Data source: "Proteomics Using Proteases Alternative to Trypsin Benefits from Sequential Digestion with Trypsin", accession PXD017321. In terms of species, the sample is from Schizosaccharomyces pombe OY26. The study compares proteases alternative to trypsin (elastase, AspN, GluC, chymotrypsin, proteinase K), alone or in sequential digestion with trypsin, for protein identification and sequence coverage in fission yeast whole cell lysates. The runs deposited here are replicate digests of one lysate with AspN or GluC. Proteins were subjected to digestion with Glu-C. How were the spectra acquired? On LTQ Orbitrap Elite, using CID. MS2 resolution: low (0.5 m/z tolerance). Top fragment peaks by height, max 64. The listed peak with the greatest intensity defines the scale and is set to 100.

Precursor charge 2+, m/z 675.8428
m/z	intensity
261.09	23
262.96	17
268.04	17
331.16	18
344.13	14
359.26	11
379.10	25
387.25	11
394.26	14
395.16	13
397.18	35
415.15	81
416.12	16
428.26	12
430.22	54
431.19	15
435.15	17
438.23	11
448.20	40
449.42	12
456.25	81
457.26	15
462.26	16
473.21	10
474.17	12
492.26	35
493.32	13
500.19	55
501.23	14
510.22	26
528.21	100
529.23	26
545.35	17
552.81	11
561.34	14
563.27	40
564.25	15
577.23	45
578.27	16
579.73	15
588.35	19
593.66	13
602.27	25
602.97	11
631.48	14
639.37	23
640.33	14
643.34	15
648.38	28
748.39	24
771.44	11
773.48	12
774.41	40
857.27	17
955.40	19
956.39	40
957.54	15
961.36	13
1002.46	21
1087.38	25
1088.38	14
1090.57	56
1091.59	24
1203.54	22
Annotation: 261.09 [y2]; 578.27 [y5]; 774.41 [y7]; 1002.46 [y9]; 462.26 [b4]; 577.23 [b5]; 773.48 [b7]; 961.36 [b9]; 1090.57 [b10]; 1203.54 [b11]; 473.21 [y4-H2O]; 331.16 [b3-H2O]; 648.38 [a6]; 1091.59 [b10 iso1]
Proposed peptides:
#1 GYKIDVPSTEIE (90%)
#2 GYKIDPVSTEIE (5%)
Elemental formula: C60H95N13O22
Cleavages seen: 7 of 11
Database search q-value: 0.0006
From protein: Pyruvate dehydrogenase E1 component subunit alpha, mitochondrial (pda1, Q10489)
Protein's organism: Schizosaccharomyces pombe
Residues whose order the peaks leave open: G1-K3, V6-P7, S8-T9